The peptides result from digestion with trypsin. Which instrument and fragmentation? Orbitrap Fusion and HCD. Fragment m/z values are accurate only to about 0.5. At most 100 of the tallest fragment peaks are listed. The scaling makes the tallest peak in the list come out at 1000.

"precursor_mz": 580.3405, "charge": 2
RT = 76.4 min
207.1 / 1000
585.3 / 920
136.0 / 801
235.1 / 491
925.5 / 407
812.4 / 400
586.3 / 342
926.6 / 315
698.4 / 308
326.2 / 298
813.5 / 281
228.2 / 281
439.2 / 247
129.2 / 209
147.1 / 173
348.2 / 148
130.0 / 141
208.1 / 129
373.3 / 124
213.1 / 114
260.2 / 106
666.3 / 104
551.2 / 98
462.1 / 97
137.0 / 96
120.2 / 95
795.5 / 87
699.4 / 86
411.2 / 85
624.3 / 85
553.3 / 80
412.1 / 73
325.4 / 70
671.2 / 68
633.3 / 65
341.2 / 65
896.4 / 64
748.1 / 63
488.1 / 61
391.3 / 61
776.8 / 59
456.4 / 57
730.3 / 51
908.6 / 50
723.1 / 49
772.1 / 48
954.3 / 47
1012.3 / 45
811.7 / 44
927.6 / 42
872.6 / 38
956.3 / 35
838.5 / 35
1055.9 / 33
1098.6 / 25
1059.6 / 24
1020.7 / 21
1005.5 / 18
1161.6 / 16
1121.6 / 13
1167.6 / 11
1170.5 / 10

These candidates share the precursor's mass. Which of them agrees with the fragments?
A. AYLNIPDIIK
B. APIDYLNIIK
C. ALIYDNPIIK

A, i.e. AYLNIPDIIK. The matched b and y ions number 11 for A, 3 for B and 5 for C.

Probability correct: 99%
Labelled peaks: 207.1 is a2; 585.3 is y5; 136.0 is imm Y; 235.1 is b2; 925.5 is y8; 812.4 is y7; 586.3 is y5+i; 698.4 is y6; 147.1 is y1; 348.2 is b3; 373.3 is y3; 260.2 is y2; 462.1 is b4; 795.5 is y7-NH3; 699.4 is y6+i; 908.6 is y8-NH3